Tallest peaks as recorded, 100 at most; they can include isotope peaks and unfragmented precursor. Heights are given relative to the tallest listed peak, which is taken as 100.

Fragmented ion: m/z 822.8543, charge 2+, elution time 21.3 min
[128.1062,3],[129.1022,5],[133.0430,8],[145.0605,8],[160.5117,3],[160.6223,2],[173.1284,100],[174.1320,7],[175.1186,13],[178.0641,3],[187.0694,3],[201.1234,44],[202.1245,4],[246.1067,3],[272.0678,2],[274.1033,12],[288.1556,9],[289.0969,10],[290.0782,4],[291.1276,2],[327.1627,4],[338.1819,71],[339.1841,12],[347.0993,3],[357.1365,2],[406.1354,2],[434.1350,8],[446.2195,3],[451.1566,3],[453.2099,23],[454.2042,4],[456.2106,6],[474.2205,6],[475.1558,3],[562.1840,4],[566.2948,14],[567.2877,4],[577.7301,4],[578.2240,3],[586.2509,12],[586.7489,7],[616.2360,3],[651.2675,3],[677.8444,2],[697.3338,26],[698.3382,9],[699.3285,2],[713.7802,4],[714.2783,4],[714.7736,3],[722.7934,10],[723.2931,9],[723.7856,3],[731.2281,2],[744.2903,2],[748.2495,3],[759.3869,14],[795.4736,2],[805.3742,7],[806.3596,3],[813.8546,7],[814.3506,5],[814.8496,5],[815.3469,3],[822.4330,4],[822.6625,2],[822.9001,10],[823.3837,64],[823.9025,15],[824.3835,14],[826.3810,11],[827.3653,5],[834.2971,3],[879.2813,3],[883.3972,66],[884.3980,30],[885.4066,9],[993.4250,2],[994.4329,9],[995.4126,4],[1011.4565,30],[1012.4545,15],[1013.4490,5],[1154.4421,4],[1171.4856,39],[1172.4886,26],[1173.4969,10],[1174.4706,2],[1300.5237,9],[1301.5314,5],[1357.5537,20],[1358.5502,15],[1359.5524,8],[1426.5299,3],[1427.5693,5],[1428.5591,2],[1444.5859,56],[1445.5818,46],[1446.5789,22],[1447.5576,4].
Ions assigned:
y(1) +R: 175.1186
y(2) +Y: 338.1819
y(3) +D: 453.2099
y(4) +L: 566.2948
y(5) +M: 697.3338
y(6) +E: 826.3810
y(7) +G: 883.3972
y(8) +Q: 1011.4565
y(9) +C[Carbamidomethyl]: 1171.4856
y(9)^2+: 586.2509
y(10) +E: 1300.5237
y(11) +G: 1357.5537
y(12) +S: 1444.5859
y(12)^2+: 722.7934
b(2) +TV: 201.1234
b(3) +S: 288.1556
b(5) +GE: 474.2205
y(8)-NH3: 994.4329
y(9)-NH3^2+: 577.7301
y(12)-NH3: 1427.5693
y(12)-NH3^2+: 714.2783
b(4)-H2O: 327.1627
b(5)-H2O: 456.2106
b(6)-H2O: 616.2360
b(7)-H2O: 744.2903
a(2): 173.1284
precursor-H2O^2+: 813.8546
int(SG): 145.0605
int(GE): 187.0694
int(EC[Carbamidomethyl]-H2O): 272.0678
int(SGE): 274.1033
int(C[Carbamidomethyl]Q): 289.0969
int(EC[Carbamidomethyl]): 290.0782
int(GEC[Carbamidomethyl]): 347.0993
int(SGEC[Carbamidomethyl]): 434.1350
immonium C(cam): 133.0430
a(2) 13C: 174.1320
b(2) 13C: 202.1245
y(2) 13C: 339.1841
y(9)^2+ 13C: 586.7489
y(5) 13C: 698.3382
y(12)-NH3^2+ 13C: 714.7736
y(12)^2+ 13C: 723.2931
precursor-H2O^2+ 13C: 814.3506
precursor-H2O^2+ 13C2: 814.8496
precursor-H2O^2+ 13C3: 815.3469
y(7) 13C: 884.3980
y(7) 13C2: 885.4066
y(8) 13C: 1012.4545
y(8) 13C2: 1013.4490
y(9) 13C: 1172.4886
y(9) 13C2: 1173.4969
y(10) 13C: 1301.5314
y(11) 13C: 1358.5502
y(11) 13C2: 1359.5524
y(12) 13C: 1445.5818
y(12) 13C2: 1446.5789
Best hit: TVSGEC[Carbamidomethyl]QGEMLDYR 99%
Formula: C66H105N19O26S2
Theoretical neutral mass: 1643.6920 Da
Mass error: +1.3 ppm
Matched intensity: 80%
Bonds covered: 12 of 13
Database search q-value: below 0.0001
Order taken from the database: T1-V2

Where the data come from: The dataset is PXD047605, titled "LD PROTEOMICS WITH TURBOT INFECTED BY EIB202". This one is from Scophthalmus maximus. Conditions of this sample: material: liver lipid droplets; time: 48 hours post-injection; treatment: PBS injection (control). Digestion protease: trypsin. Instrument: Q Exactive HF; fragmentation: HCD.